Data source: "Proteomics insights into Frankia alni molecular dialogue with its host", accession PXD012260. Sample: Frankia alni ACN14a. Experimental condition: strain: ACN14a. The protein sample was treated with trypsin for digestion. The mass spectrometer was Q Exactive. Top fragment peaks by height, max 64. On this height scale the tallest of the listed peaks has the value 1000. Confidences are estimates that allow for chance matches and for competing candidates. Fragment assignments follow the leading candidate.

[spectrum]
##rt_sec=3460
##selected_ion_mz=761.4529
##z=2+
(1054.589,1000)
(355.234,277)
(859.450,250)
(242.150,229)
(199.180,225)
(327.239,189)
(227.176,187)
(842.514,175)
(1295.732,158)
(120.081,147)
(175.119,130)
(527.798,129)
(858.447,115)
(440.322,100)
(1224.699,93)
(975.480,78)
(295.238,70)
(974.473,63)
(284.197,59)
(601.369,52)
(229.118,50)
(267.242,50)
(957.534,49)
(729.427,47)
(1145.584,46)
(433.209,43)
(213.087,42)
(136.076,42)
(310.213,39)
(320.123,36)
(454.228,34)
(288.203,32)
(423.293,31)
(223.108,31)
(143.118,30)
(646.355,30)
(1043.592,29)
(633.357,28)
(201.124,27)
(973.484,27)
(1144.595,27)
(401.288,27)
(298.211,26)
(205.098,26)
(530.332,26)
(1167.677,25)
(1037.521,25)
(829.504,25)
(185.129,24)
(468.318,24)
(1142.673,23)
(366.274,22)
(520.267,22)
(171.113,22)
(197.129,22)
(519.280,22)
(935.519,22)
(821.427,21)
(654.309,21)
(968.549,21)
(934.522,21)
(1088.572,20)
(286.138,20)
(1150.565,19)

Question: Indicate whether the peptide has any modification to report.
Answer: No, none to report.

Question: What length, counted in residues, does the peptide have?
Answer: It contains 14 residues.

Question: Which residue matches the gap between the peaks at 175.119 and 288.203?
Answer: Peak-to-peak difference 113.084; matches leucine or isoleucine (L/I), residue mass 113.084.

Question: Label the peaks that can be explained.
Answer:
175.119 y1
288.203 y2
401.288 y3
530.332 y4
601.369 y5
729.427 y6
842.514 y7
957.534 y8
1054.589 y9
527.798 y9²⁺
1167.677 y10
1224.699 y11
1295.732 y12
227.176 b2
298.211 b3
355.234 b4
468.318 b5
519.280 y9-NH3²⁺
199.180 a2
327.239 a4
440.322 a5
143.118 int. GL-CO
171.113 int. GL
185.129 int. LA
201.124 int. DL-CO
213.087 int. PD
229.118 int. DL
242.150 int. LQ
454.228 int. PDLQ
654.309 int. PDLQAE

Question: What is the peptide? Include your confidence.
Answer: ILAGLPDLQAEILR (confidence 99%)

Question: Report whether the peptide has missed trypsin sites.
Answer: No missed sites.

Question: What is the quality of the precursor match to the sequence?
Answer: The computed m/z is 761.4536; the error is therefore -0.9 ppm.

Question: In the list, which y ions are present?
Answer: y1, y2, y3, y4, y5, y6, y7, y8, y9, y10, y11 and y12.

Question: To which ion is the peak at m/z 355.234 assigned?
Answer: m/z 355.234, ion b4, the first 4 residues (ILAG), charge 1+.